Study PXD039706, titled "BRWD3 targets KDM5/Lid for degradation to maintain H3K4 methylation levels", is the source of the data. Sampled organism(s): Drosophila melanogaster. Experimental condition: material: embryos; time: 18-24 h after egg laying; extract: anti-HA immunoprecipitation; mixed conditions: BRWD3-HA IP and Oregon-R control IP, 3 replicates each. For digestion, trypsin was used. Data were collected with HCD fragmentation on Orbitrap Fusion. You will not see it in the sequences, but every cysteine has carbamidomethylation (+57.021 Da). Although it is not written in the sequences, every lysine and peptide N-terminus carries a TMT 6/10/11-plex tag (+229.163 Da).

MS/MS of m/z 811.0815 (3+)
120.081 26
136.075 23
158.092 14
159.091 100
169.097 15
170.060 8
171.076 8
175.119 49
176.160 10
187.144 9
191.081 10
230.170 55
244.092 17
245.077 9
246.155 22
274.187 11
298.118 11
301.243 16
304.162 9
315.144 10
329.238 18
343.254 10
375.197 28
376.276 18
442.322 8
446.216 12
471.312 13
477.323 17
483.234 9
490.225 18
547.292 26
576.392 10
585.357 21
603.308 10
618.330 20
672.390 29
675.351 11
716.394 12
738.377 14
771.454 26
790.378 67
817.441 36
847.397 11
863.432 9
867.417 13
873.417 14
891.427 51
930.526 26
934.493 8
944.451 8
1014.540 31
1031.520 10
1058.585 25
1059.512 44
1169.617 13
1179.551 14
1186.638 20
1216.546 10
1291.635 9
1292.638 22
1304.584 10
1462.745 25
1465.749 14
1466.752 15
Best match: STEAGDTPAWQQLTLLDEAR (0.99)
Molecular formula: C102[13C]4H168N27[15N]O37
Calculated mass: 2430.2230 Da
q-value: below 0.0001
Species: Drosophila melanogaster
Measured neutral mass: 2430.223 Da
Peak assignments: 175.119 = y1, 246.155 = y2, 375.197 = y3, 490.225 = y4, 603.308 = y5, 716.394 = y6, 817.441 = y7, 930.526 = y8, 1058.585 = y9, 1186.638 = y10, 547.292 = b3, 618.330 = b4, 675.351 = b5, 790.378 = b6, 891.427 = b7, 1059.512 = b9, 158.092 = y1-17, 1169.617 = y10-17, 873.417 = b7-18, 863.432 = a7, 1031.520 = a9, 169.097 = int(PA), 244.092 = int(AGD), 245.077 = int(DE), 315.144 = int(WQ), 483.234 = int(PAWQ), 159.091 = W immonium, 230.170 = intact tag